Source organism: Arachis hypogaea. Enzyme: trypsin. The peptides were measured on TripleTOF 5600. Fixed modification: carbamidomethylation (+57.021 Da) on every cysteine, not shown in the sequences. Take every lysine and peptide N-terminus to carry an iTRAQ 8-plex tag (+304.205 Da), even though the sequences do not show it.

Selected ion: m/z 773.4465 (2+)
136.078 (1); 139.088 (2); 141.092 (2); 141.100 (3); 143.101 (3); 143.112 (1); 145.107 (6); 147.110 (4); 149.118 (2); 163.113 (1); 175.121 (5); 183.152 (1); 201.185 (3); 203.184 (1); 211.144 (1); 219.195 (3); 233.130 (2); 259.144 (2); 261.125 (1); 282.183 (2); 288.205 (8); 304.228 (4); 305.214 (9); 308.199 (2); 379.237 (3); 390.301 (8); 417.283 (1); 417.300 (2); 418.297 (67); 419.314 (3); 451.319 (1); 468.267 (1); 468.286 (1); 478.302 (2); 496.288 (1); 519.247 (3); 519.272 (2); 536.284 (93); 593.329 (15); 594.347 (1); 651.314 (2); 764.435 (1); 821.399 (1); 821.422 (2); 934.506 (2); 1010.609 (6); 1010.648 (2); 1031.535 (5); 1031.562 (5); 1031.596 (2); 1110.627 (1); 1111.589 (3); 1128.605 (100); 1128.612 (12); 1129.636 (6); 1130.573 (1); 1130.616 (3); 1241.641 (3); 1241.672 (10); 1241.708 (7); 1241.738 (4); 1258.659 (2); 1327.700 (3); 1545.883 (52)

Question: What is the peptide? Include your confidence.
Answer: LPPLAVDPYTR
Certainty: almost certain, 99%
Not ruled out: none in contention

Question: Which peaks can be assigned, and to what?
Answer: immonium Y = 136.078 | y1 = 175.121 | internal PL-28 = 183.152 | internal PL = 211.144 | internal PY-28 = 233.130 | y2-17 = 259.144 | internal PY = 261.125 | internal PLA = 282.183 | intact tag = 305.214 | internal PPL = 308.199 | internal PPLA = 379.237 | a1 = 390.301 | b1 = 418.297 | internal PPLAV = 478.302 | y4-17 = 519.247 | y4 = 536.284 | internal PPLAVD = 593.329 | y5 = 651.314 | precursor-18^2 = 764.435 | y7 = 821.422 | y8 = 934.506 | b7 = 1010.609 | y9 = 1031.562 | y10-17 = 1111.589 | y10 = 1128.605